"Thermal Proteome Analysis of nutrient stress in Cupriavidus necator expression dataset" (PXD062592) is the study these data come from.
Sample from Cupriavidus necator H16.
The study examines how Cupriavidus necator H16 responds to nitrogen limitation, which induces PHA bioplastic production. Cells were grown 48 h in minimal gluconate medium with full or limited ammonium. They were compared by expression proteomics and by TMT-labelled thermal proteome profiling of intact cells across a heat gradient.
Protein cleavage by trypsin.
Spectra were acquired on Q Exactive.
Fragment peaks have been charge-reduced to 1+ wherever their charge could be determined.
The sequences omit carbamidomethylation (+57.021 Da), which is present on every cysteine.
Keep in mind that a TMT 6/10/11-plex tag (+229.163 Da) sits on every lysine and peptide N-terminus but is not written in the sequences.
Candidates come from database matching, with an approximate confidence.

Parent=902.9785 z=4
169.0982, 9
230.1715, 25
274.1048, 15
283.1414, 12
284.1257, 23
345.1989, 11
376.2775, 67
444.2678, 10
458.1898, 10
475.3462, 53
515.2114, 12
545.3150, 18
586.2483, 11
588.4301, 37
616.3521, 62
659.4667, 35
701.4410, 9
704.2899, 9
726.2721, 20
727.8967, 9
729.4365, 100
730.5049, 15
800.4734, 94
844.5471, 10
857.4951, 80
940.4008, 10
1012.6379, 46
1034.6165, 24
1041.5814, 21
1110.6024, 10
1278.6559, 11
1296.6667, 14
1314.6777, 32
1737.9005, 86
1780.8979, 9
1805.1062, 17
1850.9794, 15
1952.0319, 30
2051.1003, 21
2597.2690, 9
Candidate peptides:
1) DVTAIAGPSSEGMLVTLPADFSADPANAALVK with a sodium ion in place of a proton (+21.982 Da) (unlocalised) (prob. 90%)
Taxon: Cupriavidus necator
Ion assignments: y1+ 376.2775; y2+ 475.3462; y3+ 588.4301; y4+ 659.4667; y5+ 730.5049; y6+ 844.5471; y8+ 1012.6379; y15+ 1737.9005; y16+ 1850.9794; y17+ 1952.0319; y18+ 2051.1003; b1+ 345.1989; b2+ 444.2678; b3+ 545.3150; b4+ 616.3521; b5+ 729.4365; b6+ 800.4734; b7+ 857.4951; b9+ 1041.5814; b12+ 1314.6777; b24+ 2597.2690; b10-H2O+ 1110.6024; b12-H2O+ 1296.6667; a5+ 701.4410; internal PA 169.0982; internal SEG 274.1048; internal PAN 283.1414; internal ADP 284.1257; internal PSSEG 458.1898; whole tag 230.1715